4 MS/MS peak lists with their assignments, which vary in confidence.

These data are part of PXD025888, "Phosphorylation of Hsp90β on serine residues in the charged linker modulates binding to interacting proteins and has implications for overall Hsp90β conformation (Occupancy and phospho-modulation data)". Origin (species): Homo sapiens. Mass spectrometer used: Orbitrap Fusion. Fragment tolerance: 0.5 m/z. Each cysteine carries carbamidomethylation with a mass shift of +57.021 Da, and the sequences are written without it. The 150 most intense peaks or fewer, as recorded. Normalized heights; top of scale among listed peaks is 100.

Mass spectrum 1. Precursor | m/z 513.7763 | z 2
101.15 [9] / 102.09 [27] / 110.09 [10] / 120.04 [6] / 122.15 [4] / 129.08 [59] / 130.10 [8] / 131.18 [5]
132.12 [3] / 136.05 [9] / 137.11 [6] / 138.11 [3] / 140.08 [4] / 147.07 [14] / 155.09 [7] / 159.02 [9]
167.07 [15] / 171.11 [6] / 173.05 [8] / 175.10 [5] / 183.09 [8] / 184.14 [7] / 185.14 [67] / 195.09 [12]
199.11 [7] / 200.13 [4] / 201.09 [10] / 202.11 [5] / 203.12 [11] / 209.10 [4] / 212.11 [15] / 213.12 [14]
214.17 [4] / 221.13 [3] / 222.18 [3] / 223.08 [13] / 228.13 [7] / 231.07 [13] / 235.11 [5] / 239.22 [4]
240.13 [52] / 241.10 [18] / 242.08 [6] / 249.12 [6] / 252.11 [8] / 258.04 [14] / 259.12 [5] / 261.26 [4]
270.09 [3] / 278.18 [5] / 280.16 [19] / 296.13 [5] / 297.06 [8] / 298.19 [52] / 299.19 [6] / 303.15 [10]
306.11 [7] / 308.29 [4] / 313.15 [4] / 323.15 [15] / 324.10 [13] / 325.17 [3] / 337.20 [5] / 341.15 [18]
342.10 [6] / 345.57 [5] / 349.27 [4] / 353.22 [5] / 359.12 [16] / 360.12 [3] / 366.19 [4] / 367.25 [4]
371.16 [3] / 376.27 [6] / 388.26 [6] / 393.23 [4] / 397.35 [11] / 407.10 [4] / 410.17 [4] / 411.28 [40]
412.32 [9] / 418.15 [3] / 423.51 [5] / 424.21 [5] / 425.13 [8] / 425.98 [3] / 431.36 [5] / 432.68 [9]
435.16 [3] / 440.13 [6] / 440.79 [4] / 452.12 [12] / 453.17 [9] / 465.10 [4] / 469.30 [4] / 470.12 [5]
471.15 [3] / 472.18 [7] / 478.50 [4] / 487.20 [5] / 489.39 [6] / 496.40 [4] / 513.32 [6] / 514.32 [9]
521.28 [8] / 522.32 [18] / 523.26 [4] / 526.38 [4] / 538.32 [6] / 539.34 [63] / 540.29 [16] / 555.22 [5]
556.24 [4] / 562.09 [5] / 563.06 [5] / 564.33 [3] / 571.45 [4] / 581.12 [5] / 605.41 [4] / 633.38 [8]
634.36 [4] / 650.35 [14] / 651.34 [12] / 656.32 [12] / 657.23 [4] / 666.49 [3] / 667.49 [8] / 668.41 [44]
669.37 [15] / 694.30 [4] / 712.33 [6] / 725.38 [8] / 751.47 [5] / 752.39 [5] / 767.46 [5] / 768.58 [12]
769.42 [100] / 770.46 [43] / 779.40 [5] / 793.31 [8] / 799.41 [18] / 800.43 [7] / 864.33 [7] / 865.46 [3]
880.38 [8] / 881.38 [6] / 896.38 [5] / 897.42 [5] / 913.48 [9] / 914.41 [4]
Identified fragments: 185.14 y1; 298.19 y2; 411.28 y3; 539.34 y4; 668.41 y5; 769.42 y6; 258.04 b2; 359.12 b3; 167.07 y1-H2O; 280.16 y2-H2O; 393.23 y3-H2O; 522.32 y4-NH3; 650.35 y5-H2O; 752.39 y6-NH3; 240.13 b2-H2O; 341.15 b3-H2O; 470.12 b4-H2O; 712.33 b6-NH3; 102.09 a1; 360.12 b3 iso1; 412.32 y3 iso1; 523.26 y4-NH3 iso1; 540.29 y4 iso1; 669.37 y5 iso1; 770.46 y6 iso1
Proposed sequence: EQTEQILR[+10.0083], probability 0.99
Modified residues: a heavy SILAC label on R8; Error: -0.0 ppm; Neutral mass: 1025.538 Da

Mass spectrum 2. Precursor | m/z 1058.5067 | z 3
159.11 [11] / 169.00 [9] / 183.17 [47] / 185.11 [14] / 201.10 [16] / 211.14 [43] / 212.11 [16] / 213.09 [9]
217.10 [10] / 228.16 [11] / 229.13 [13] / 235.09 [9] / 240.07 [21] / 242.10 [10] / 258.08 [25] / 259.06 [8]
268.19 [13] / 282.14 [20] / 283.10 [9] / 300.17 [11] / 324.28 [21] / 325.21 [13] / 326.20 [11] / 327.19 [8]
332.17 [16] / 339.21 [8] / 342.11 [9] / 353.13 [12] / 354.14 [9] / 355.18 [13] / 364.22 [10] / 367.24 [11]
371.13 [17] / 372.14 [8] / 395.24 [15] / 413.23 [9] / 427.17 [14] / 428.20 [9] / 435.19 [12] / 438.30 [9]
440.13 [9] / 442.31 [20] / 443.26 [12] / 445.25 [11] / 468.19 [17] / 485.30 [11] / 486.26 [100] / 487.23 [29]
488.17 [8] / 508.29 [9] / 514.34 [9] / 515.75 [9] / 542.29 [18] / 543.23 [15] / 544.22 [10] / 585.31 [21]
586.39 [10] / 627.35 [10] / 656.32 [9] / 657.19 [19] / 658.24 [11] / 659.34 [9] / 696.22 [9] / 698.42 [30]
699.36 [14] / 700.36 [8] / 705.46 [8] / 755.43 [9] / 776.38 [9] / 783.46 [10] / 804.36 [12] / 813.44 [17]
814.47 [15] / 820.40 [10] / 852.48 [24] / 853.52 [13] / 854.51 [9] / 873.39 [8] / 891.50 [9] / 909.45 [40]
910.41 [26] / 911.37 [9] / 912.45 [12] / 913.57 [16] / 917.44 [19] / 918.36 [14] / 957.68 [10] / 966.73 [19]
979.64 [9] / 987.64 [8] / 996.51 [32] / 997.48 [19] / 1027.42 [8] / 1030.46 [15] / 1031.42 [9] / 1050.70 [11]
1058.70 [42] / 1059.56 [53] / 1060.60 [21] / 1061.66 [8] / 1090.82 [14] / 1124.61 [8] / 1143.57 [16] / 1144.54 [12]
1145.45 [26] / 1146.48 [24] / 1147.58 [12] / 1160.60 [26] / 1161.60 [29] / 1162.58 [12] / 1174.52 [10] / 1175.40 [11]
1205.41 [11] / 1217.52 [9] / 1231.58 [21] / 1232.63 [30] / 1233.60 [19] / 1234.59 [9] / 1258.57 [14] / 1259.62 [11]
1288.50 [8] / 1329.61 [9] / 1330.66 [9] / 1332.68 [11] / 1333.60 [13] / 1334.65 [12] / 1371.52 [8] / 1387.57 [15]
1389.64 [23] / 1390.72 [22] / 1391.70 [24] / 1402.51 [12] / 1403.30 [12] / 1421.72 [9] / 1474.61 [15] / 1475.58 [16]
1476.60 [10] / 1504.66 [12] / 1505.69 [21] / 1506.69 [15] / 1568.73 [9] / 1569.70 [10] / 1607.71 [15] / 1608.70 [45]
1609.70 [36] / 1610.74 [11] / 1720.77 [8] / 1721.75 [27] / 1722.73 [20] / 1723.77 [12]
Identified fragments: no assignments
Proposed sequence: no confident match
Neutral mass: 3172.498 Da

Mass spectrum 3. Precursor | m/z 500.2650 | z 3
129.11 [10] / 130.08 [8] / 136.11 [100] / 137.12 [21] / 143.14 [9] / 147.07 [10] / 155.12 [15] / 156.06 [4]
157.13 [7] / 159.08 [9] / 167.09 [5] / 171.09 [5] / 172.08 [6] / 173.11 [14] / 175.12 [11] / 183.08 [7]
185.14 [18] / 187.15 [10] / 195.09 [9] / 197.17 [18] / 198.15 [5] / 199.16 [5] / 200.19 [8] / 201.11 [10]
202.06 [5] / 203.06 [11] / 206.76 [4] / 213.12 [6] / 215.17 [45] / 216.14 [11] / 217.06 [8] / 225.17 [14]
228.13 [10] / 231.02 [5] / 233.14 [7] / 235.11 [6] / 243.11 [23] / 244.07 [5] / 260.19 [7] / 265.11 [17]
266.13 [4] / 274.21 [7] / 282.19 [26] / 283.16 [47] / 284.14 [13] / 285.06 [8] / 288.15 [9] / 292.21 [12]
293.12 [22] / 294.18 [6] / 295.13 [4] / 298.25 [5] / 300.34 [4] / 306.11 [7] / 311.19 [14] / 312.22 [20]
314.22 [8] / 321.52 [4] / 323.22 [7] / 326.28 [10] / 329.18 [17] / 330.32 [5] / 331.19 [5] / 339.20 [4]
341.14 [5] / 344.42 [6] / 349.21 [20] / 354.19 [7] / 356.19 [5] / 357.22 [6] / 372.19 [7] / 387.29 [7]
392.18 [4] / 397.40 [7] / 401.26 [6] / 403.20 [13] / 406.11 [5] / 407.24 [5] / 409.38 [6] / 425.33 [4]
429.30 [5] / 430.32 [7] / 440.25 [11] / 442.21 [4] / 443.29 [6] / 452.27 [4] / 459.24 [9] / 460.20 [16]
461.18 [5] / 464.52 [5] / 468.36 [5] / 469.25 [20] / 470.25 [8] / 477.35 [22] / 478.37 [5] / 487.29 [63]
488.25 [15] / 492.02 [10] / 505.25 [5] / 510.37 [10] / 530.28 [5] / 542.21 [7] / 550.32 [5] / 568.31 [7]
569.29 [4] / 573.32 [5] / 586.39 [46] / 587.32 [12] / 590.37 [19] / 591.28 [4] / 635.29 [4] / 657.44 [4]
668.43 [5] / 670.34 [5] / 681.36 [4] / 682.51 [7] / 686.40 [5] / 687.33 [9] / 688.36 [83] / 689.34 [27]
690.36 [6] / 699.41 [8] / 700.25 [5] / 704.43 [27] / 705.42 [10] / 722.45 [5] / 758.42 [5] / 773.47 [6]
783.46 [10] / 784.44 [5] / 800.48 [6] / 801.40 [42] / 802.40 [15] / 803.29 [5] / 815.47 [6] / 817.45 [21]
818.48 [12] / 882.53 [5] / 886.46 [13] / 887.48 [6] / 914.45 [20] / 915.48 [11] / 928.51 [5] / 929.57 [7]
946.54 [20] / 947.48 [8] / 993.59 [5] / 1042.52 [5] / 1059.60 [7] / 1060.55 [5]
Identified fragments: 155.12 y1; 292.21 y2; 349.21 y3; 175.12 y3++; 477.35 y4; 590.37 y5; 704.43 y6; 817.45 y7; 946.54 y8; 1059.60 y9; 530.28 y9++; 311.19 b2; 440.25 b3; 274.21 y2-H2O; 459.24 y4-H2O; 293.12 b2-H2O; 283.16 a2; 136.11 imm. Y; 478.37 y4 iso1; 591.28 y5 iso1; 705.42 y6 iso1; 818.48 y7 iso1; 947.48 y8 iso1; 1060.55 y9 iso1
Proposed sequence: FYELELNIQGHK[+8.0142], probability 0.99
Modified residues: a heavy SILAC label on K12; Error: +1.6 ppm; Neutral mass: 1497.773 Da

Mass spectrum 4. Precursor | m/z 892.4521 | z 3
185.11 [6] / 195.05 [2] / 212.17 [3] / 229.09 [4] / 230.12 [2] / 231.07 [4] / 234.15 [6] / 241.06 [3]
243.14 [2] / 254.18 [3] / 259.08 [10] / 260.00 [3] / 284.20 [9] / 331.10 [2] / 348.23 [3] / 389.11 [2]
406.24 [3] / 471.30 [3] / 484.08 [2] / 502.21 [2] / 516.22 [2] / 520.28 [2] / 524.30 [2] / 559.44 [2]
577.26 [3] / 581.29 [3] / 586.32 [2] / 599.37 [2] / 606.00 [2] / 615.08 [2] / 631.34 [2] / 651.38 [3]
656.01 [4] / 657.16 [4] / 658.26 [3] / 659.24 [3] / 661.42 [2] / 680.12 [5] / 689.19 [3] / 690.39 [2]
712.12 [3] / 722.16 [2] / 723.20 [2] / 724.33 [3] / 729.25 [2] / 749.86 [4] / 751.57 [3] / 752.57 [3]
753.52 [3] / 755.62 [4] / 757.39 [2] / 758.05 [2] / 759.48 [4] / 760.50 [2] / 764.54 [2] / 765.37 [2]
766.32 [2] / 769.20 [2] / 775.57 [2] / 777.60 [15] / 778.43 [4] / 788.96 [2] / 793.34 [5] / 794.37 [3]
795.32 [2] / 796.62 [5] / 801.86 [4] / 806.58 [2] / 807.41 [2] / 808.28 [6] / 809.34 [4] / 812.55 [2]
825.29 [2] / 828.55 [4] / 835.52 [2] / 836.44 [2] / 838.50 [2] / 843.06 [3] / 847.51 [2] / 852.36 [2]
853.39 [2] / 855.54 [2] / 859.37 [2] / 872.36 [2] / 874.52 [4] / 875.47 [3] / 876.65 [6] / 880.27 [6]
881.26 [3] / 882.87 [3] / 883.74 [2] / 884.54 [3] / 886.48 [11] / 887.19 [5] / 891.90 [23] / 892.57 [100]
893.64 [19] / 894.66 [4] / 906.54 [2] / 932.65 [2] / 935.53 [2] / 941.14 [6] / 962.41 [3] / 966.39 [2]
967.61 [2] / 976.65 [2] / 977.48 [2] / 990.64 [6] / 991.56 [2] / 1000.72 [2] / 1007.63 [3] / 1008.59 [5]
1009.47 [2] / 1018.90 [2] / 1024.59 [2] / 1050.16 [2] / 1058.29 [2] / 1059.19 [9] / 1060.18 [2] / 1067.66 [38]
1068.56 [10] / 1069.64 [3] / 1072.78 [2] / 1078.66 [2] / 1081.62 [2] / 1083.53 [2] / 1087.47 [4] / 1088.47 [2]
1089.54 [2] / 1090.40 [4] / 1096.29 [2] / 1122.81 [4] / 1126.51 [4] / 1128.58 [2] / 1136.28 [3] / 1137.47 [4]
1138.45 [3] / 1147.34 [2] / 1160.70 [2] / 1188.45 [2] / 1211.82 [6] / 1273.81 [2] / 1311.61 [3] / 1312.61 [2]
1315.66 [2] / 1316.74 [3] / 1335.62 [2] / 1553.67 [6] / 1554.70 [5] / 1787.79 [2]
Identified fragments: 254.18 y2; 520.28 y4; 577.26 y5; 724.33 y6; 852.36 y7; 966.39 y8; 1126.51 y9; 1553.67 y13; 777.60 y13++; 1067.66 y18++; 712.12 y18+++; 1273.81 y21++; 259.08 b2; 406.24 b3; 1122.81 b9; 775.57 b13++; 855.54 b14++; 976.65 b16++; 1050.16 b17++; 1078.66 b18++; 1211.82 b20++; 808.28 b20+++; 241.06 b2-H2O; 524.30 b4-H2O; 231.07 a2; 886.48 precursor-H2O+++; 1554.70 y13 iso1
Proposed sequence: EEFK[+8.0142]PNK[+8.0142]PK[+8.0142]PCGLCNQFGHEVK[+8.0142], probability 0.99
Modified residues: a heavy SILAC label on K4, a heavy SILAC label on K7, a heavy SILAC label on K9 and a heavy SILAC label on K22; Error: +1.6 ppm; Neutral mass: 2674.334 Da